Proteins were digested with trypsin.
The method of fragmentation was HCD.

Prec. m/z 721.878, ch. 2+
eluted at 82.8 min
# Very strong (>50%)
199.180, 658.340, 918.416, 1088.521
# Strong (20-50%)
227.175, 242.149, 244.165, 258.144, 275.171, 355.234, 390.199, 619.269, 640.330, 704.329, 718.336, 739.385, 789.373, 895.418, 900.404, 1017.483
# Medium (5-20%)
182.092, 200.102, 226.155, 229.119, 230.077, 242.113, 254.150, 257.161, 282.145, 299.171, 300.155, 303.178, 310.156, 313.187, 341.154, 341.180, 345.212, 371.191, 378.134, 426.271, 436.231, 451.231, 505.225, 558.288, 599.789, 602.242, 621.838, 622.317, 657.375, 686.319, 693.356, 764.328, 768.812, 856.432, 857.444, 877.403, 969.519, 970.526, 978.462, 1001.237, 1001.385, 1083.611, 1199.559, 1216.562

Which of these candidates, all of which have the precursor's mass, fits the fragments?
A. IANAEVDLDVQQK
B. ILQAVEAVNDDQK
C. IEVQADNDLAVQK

B: ILQAVEAVNDDQK. b and y ions matched: 2 for A, 12 for B and 1 for C.

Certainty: 99%
Fragment ions: y2 (275.171), y3 (390.199), y4 (505.225), y5 (619.269), y6 (718.336), y7 (789.373), y8 (918.416), y9 (1017.483), y10 (1088.521), b2 (227.175), b3 (355.234), b4 (426.271), y2-H2O (257.161), y2-NH3 (258.144), y5-NH3 (602.242), y8-H2O (900.404), y11-NH3 (1199.559), y11-H2O^2 (599.789), a2 (199.180), internal QA (200.102), internal VE (229.119), internal ND (230.077), internal LQ (242.149), internal AVE-H2O (282.145), internal QAV (299.171), internal AVE (300.155), internal LQA (313.187), internal AVEA (371.191)